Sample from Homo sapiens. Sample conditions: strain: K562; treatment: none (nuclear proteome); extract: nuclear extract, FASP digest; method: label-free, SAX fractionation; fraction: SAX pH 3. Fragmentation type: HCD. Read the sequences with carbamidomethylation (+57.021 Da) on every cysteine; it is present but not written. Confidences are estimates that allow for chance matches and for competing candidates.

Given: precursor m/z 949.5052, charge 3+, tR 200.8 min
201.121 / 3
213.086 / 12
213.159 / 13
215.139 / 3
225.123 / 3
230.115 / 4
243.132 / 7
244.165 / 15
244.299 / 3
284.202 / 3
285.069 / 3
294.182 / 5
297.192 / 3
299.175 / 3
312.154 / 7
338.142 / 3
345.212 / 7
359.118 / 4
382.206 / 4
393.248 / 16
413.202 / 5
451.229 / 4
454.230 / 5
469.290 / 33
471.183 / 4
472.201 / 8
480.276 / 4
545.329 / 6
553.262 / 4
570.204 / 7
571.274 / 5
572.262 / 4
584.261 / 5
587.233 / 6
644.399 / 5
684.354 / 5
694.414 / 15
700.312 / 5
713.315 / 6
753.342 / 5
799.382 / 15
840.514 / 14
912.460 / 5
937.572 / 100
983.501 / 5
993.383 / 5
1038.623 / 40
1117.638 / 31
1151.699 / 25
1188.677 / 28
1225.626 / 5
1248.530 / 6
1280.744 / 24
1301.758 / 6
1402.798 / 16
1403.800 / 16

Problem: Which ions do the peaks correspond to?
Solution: 244.165 y2; 345.212 y3; 545.329 y5; 644.399 y6; 840.514 y8; 937.572 y9; 469.290 y9++; 1038.623 y10; 1151.699 y11; 1280.744 y12; 213.159 b2; 571.274 b5; 684.354 b6; 799.382 b7; 912.460 b8; 983.501 b9; 553.262 b5-H2O; 201.121 int(SL); 215.139 int(LT); 225.123 int(LE-H2O); 243.132 int(LE); 294.182 int(PPV); 359.118 int(QDD); 393.248 int(PPVV); 454.230 int(PGGLE); 472.201 int(IQDD)

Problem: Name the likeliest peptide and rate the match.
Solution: VIQDDLDLADSGPGGLELTPPVVSLTPK
Posterior probability: 0.99
Other contenders: none

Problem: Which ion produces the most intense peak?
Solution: Peak m/z 937.572 -> y9: the last 9 residues (PPVVSLTPK), charge 1+.

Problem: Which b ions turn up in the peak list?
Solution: b2, b5, b6, b7, b8 and b9.